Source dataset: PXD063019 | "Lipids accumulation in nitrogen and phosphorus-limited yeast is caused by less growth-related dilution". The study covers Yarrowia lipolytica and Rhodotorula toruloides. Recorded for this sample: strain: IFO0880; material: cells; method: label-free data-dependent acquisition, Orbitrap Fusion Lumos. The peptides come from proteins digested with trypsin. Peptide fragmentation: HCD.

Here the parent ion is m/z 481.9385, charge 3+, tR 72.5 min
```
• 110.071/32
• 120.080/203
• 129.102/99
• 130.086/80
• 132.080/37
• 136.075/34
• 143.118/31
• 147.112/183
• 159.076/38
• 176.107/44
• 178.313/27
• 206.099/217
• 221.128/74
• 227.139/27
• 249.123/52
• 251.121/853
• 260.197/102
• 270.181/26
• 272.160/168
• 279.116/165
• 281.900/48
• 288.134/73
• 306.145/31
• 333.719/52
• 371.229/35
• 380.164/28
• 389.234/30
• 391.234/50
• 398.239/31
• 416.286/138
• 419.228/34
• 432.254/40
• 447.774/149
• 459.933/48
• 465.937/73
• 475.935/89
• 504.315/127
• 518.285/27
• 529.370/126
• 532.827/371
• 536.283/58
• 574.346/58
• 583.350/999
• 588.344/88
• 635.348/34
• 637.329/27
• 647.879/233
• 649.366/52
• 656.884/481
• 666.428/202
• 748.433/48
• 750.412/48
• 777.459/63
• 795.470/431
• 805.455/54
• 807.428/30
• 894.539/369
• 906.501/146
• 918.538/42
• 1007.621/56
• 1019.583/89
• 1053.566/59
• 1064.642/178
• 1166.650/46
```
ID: MFTGLVEHLGVIK
Confidence: firm
PTMs: none; Mass error: -1.3 ppm; Intensity explained: 81%; Backbone bonds with an ion: 11 of 12; Residues whose order the peaks leave open: G10-V11
Explained peaks: [(110.071, "imm. H"), (120.080, "imm. F"), (129.102, "y1-H2O"), (130.086, "y1-NH3"), (147.112, "y1"), (159.076, "int. TG"), (221.128, "int. FT-CO"), (249.123, "int. FT"), (251.121, "a2"), (260.197, "y2"), (270.181, "int. GLV"), (272.160, "int. TGL"), (279.116, "b2"), (288.134, "int. FTG-H2O"), (306.145, "int. FTG"), (333.719, "y6 2+"), (371.229, "int. TGLV"), (380.164, "b3"), (389.234, "y7-H2O 2+"), (398.239, "y7 2+"), (416.286, "y4"), (419.228, "int. FTGL"), (447.774, "y8 2+"), (475.935, "p-H2O 3+"), (504.315, "y9 2+"), (529.370, "y5"), (532.827, "y10 2+"), (574.346, "y11-H2O 2+"), (583.350, "y11 2+"), (647.879, "y12-H2O 2+"), (656.884, "y12 2+"), (666.428, "y6"), (777.459, "y7-H2O"), (795.470, "y7"), (894.539, "y8"), (1007.621, "y9"), (1064.642, "y10")]